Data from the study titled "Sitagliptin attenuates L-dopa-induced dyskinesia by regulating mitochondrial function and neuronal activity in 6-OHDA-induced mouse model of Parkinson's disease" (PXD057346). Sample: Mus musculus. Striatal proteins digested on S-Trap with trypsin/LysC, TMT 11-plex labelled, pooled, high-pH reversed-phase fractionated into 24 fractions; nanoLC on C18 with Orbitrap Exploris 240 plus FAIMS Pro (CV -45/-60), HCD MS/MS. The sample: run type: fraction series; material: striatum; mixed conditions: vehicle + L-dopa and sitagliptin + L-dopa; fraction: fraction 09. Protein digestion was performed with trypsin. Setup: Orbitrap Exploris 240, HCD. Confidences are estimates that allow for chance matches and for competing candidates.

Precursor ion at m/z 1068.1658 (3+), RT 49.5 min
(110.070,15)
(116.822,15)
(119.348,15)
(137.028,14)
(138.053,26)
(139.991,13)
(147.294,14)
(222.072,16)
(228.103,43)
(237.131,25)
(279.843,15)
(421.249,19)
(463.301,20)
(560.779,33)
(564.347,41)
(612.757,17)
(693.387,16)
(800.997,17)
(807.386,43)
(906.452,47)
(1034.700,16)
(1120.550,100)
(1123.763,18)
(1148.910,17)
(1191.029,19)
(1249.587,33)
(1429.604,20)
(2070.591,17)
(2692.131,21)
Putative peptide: HVIAEQEVM[+15.9949]ETNQVESIEPSENETSK[+229.1629] (prob. 0.90)
Modifications: oxidation on M9 and a TMT 6/10/11-plex tag on K26
Formula: C130[13C]4H217N34[15N]O53S
Calculated mass: 3201.5186 Da
Precursor mass error: -13.4 ppm
Intensity explained: 54%
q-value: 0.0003
Protein: Pinin (Pnn, O35691)
Neutral mass: 3201.476 Da
Stretches of unproven order: H1-V2, I3-A4, E5-E7, M9-I17, P19-N22, S25-K26
Fragment annotation: 110.070 (immonium H); 237.131 (b_2+); 421.249 (b_4+); 463.301 (y_2+); 560.779 (y_8++); 564.347 (y_3+); 693.387 (y_4+); 807.386 (b_7+); 906.452 (b_8+); 1120.550 (y_8+); 1249.587 (y_9+)